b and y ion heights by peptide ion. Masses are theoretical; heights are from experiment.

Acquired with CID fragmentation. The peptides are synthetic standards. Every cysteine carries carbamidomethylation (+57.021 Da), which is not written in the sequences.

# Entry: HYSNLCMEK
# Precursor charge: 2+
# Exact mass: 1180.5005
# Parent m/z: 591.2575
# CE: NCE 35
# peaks
276.16 ... 27 y2
284.12 ... 22 y4 2+
301.13 ... 439 b2
308.15 ... 8 b5 2+
388.16 ... 35 b3
388.16 ... 35 b6 2+
407.20 ... 39 y3
441.20 ... 6 y7 2+
453.68 ... 24 b7 2+
502.20 ... 34 b4
518.20 ... 38 b8 2+
522.73 ... 29 y8 2+
567.23 ... 75 y4
615.29 ... 44 b5
680.31 ... 30 y5
775.32 ... 85 b6
794.35 ... 153 y6
881.39 ... 999 y7
906.36 ... 103 b7
1035.40 ... 151 b8
1044.45 ... 472 y8

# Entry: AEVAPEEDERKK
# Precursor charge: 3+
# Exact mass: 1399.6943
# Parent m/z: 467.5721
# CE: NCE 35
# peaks
138.11 ... 2 y2 2+
147.11 ... 20 y1
201.09 ... 146 b2
216.16 ... 16 y3 2+
275.21 ... 10 y2
280.68 ... 15 y4 2+
300.16 ... 45 b3
338.19 ... 19 y5 2+
371.19 ... 52 b4
402.71 ... 20 y6 2+
431.31 ... 25 y3
468.25 ... 6 b5
515.76 ... 157 y8 2+
551.28 ... 170 y9 2+
560.35 ... 15 y4
563.75 ... 35 b10 2+
597.29 ... 12 b6
600.81 ... 999 y10 2+
627.80 ... 41 b11 2+
665.34 ... 37 y11 2+
675.38 ... 13 y5
726.33 ... 2 b7
804.42 ... 2 y6
933.46 ... 1 y7
970.40 ... 1 b9
1126.50 ... 1 b10

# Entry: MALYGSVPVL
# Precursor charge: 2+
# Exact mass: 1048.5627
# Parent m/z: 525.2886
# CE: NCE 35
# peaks
203.08 ... 15 b2
231.17 ... 26 y2
316.17 ... 67 b3
328.22 ... 999 y3
427.29 ... 398 y4
479.23 ... 286 b4
514.32 ... 68 y5
536.25 ... 26 b5
571.34 ... 143 y6
623.29 ... 393 b6
722.35 ... 854 b7
734.41 ... 95 y7
819.41 ... 60 b8
847.49 ... 28 y8
918.48 ... 562 b9
918.53 ... 562 y9

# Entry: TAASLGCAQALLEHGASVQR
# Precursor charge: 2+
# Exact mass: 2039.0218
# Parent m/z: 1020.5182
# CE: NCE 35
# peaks
303.18 ... 12 y2
331.16 ... 11 b4
402.25 ... 34 y3
444.25 ... 35 b5
489.28 ... 204 y4
501.27 ... 14 b6
555.31 ... 52 y10 2+
560.32 ... 113 y5
590.83 ... 18 y11 2+
617.34 ... 640 y6
654.85 ... 23 y12 2+
661.30 ... 32 b7
690.37 ... 37 y13 2+
732.33 ... 37 b8
754.40 ... 999 y7
770.39 ... 134 y14 2+
776.38 ... 8 b16 2+
798.90 ... 363 y15 2+
819.90 ... 17 b17 2+
855.44 ... 223 y16 2+
860.39 ... 121 b9
869.43 ... 29 b18 2+
883.44 ... 883 y8
898.96 ... 334 y17 2+
931.43 ... 119 b10
933.46 ... 38 b19 2+
934.48 ... 368 y18 2+
969.99 ... 81 y19 2+
996.52 ... 875 y9
1044.51 ... 81 b11
1109.61 ... 648 y10
1157.60 ... 86 b12
1180.64 ... 735 y11
1286.64 ... 90 b13
1308.70 ... 467 y12
1379.74 ... 393 y13
1423.70 ... 446 b14
1480.72 ... 114 b15
1539.77 ... 159 y14
1551.76 ... 225 b16
1596.79 ... 448 y15
1638.79 ... 51 b17
1709.88 ... 63 y16
1737.86 ... 57 b18
1796.91 ... 25 y17
1865.92 ... 157 b19
1867.94 ... 14 y18

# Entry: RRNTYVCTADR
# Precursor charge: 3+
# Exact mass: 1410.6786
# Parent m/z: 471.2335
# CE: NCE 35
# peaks
157.11 ... 11 b2 2+
175.12 ... 170 y1
181.10 ... 1 y3 2+
214.13 ... 16 b3 2+
231.62 ... 2 y4 2+
264.65 ... 12 b4 2+
290.15 ... 10 y2
311.63 ... 16 y5 2+
313.21 ... 8 b2
346.19 ... 21 b5 2+
361.17 ... 42 y6 2+
361.18 ... 42 y3
395.72 ... 29 b6 2+
427.25 ... 4 b3
462.23 ... 101 y4
475.73 ... 6 b7 2+
493.22 ... 12 y8 2+
526.26 ... 36 b8 2+
528.30 ... 2 b4
550.25 ... 1 y9 2+
561.78 ... 67 b9 2+
619.29 ... 999 b10 2+
622.26 ... 147 y5
628.30 ... 106 y10 2+
691.36 ... 5 b5
721.33 ... 52 y6
790.43 ... 3 b6
884.39 ... 12 y7
985.44 ... 8 y8
1099.48 ... 3 y9

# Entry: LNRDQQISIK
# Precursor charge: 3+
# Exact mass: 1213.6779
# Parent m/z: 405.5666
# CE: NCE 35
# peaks
147.11 ... 48 y1
192.62 ... 32 b3 2+
228.13 ... 48 b2
250.13 ... 66 b4 2+
260.20 ... 37 y2
314.16 ... 92 b5 2+
347.23 ... 351 y3
358.72 ... 52 y6 2+
378.19 ... 190 b6 2+
384.24 ... 97 b3
416.23 ... 16 y7 2+
434.74 ... 57 b7 2+
460.31 ... 390 y4
478.25 ... 48 b8 2+
494.28 ... 319 y8 2+
499.26 ... 999 b4
534.79 ... 64 b9 2+
551.30 ... 679 y9 2+
588.37 ... 142 y5
627.32 ... 56 b5
716.43 ... 18 y6
755.38 ... 48 b6
831.46 ... 6 y7
868.46 ... 1 b7
955.50 ... 3 b8

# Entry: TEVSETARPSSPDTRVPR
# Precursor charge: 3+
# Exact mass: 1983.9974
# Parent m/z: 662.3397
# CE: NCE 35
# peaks
231.10 ... 46 b2
264.17 ... 12 y4 2+
272.17 ... 29 y2
314.70 ... 999 y5 2+
330.17 ... 10 b3
371.24 ... 42 y3
372.21 ... 13 y6 2+
417.20 ... 5 b4
420.74 ... 8 y7 2+
437.72 ... 1 b8 2+
464.25 ... 13 y8 2+
486.24 ... 12 b9 2+
527.34 ... 7 y4
546.24 ... 6 b5
556.30 ... 49 y10 2+
573.28 ... 28 b11 2+
621.80 ... 14 b12 2+
628.39 ... 40 y5
634.35 ... 89 y11 2+
718.33 ... 10 b7
720.39 ... 45 y13 2+
743.42 ... 9 y6
784.91 ... 22 y14 2+
807.89 ... 30 b15 2+
828.43 ... 109 y15 2+
840.47 ... 6 y7
857.42 ... 21 b16 2+
874.43 ... 24 b8
877.96 ... 64 y16 2+
905.95 ... 27 b17 2+
927.50 ... 4 y8
942.48 ... 11 y17 2+
971.48 ... 8 b9
1014.53 ... 2 y9
1058.51 ... 6 b10
1111.59 ... 2 y10
1145.54 ... 5 b11
1242.60 ... 1 b12
1357.62 ... 292 b13
1458.67 ... 1 b14
1655.85 ... 1 y15